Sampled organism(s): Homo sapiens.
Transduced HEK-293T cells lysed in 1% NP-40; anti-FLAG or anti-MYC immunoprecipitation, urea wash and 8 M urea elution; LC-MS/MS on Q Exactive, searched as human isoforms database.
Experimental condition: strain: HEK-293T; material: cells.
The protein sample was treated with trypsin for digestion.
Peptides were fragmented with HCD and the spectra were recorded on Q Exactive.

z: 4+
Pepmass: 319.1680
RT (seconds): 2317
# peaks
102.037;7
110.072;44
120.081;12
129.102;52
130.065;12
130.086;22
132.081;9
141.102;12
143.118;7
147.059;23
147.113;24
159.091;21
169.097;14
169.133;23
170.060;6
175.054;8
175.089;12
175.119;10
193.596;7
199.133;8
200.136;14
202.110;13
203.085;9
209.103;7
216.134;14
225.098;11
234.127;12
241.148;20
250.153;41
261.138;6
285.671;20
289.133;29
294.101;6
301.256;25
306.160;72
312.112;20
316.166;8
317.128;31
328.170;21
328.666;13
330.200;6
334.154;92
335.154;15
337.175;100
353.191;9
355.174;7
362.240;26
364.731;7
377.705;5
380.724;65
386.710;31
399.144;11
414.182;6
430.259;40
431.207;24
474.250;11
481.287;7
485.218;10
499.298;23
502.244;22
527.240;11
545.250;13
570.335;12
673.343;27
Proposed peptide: WFPAVCAHSKK
Match probability: 99%
Modified residues: none; Chemical formula: C60H88N16O13S; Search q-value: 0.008; Protein match: Double-stranded RNA-specific adenosine deaminase (ADAR, P55265); Species: Homo sapiens; Measured neutral mass: 1272.643 Da
Peak assignments: 147.113 y1 | 362.240 y3 | 499.298 y4 | 250.153 y4++ | 570.335 y5 | 285.671 y5++ | 673.343 y6 | 337.175 y6++ | 386.710 y7++ | 334.154 b2 | 431.207 b3 | 502.244 b4 | 129.102 y1-H2O | 130.086 y1-NH3 | 481.287 y4-H2O | 241.148 y4-H2O++ | 328.170 y6-H2O++ | 328.666 y6-NH3++ | 377.705 y7-H2O++ | 306.160 a2 | 474.250 a4 | 141.102 internal PA-CO | 147.059 internal CA-CO | 169.097 internal PA | 175.054 internal CA | 175.089 internal VC-CO | 203.085 internal VC | 209.103 internal AH | 216.134 internal SK | 225.098 internal HS | 312.112 internal CAH | 316.166 internal FPA | 353.191 internal HSK | 399.144 internal CAHS | 110.072 immonium H | 120.081 immonium F | 159.091 immonium W